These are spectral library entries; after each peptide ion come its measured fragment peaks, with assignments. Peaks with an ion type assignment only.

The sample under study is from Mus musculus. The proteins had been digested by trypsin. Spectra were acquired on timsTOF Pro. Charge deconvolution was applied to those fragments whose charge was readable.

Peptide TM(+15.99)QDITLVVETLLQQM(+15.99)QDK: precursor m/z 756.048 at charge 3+
312.154 20 DIT-H2O internal
330.166 7 DIT internal
390.195 7 y3
473.232 8 y4-CH4SO
492.175 19 b4
517.240 7 LQQM(+15.99) internal
537.231 25 y4
605.261 19 b5
665.294 37 y5
688.296 26 b6-H2O
706.308 47 b6
776.322 21 y6-NH3
793.349 100 y6
801.378 30 b7-H2O
819.389 63 b7
842.438 11 y7-CH4SO
889.403 8 y7-NH3
900.443 8 b8-H2O
906.433 86 y7
918.457 97 b8
999.520 13 b9-H2O
1017.527 58 b9
1019.514 41 y8
1120.563 23 y9
1146.570 21 b10
1229.606 31 b11-H2O
1360.685 9 b12
Chance of being right: 0.99